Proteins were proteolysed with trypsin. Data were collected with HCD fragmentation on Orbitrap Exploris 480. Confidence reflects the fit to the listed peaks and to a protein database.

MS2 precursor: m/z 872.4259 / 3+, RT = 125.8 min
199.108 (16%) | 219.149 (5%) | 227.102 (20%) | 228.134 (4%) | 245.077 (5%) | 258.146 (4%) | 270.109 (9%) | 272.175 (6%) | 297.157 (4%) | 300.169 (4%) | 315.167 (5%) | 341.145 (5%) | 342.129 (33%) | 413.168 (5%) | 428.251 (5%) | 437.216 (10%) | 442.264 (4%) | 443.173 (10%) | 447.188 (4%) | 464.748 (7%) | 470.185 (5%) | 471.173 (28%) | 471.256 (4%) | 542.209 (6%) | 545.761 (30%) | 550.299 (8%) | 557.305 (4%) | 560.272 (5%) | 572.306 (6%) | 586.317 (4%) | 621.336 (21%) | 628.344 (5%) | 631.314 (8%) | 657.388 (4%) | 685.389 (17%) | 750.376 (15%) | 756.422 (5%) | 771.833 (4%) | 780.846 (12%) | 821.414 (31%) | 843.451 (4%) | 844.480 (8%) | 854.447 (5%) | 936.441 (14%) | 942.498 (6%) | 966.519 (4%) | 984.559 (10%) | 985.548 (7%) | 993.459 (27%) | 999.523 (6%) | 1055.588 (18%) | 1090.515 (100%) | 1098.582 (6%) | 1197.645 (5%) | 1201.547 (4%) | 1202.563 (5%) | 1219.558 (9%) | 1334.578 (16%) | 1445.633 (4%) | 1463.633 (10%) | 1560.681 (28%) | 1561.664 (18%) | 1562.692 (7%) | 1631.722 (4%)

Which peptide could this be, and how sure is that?
DKAITGVWLAPEDEPGDAEALFDR (99%)

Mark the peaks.
y3 +FDR at 437.216, y4 +L at 550.299, y5 +A at 621.336, y6 +E at 750.376, y7 +A at 821.414, y8 +D at 936.441, y9 +G at 993.459, y10 +P at 1090.515, y10++ at 545.761, y11 +E at 1219.558, y12 +D at 1334.578, y13 +E at 1463.633, y14 +P at 1560.681, y14++ at 780.846, y15 +A at 1631.722, b3 +DKA at 315.167, b4 +I at 428.251, b6 +TG at 586.317, b7 +V at 685.389, b9 +WL at 984.559, b10 +A at 1055.588, y11-H2O at 1201.547, y14-H2O++ at 771.833, b2-NH3 at 227.102, b3-H2O at 297.157, b8-NH3 at 854.447, a7 at 657.388, int(ED) at 245.077, int(TGV) at 258.146, int(PGD) at 270.109, int(WL-CO) at 272.175, int(WL) at 300.169, int(PGDA) at 341.145, int(PED) at 342.129, int(APED) at 413.168, int(PGDAE) at 470.185, int(PEDE) at 471.173

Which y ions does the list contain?
y3, y4, y5, y6, y7, y8, y9, y10, y11, y12, y13, y14 and y15.

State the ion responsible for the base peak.
The identity of the m/z 1090.515 peak is y10: the last 10 residues (PGDAEALFDR), charge 1+.

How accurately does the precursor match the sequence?
m/z calculated: 872.4256. Resulting error: +0.3 ppm.